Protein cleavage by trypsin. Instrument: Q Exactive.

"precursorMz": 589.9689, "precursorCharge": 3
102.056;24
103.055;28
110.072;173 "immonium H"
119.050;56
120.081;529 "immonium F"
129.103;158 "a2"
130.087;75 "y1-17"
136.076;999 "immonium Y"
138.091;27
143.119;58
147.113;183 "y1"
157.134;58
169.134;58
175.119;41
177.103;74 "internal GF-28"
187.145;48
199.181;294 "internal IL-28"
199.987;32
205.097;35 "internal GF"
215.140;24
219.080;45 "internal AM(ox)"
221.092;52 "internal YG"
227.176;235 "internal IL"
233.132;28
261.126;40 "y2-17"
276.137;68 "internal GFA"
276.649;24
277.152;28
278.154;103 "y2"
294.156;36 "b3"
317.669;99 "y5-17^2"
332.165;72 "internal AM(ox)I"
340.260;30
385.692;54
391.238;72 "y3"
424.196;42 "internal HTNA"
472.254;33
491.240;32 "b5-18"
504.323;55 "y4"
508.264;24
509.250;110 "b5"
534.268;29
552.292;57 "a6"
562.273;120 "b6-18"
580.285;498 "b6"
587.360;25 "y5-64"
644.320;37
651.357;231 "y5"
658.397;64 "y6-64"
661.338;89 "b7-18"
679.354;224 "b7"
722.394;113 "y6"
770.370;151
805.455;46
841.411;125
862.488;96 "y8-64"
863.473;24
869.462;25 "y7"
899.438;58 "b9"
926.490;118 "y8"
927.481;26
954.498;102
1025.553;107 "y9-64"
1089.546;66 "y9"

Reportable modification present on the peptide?
Yes, specifically oxidation on M12.

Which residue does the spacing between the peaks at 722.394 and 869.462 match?
Observed difference: 147.068. Matching residue: phenylalanine (F). Residue mass: 147.068.

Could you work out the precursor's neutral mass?
1766.885 Da, where the mass equals 3 times (m/z − 1.00728).

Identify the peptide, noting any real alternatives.
GVHTNAVYGFAM(ox)ILMK
Match confidence: firm, 99%
Not ruled out: n/a

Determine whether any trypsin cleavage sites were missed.
Zero missed sites.

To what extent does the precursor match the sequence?
The calculated m/z is 589.9689, so the error is 0.0 ppm.

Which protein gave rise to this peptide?
DNA polymerase I (polA, O34996), residues 31 to 46.

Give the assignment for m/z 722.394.
The m/z 722.394 peak is y6, meaning the last 6 residues (AMILMK), charge 1+.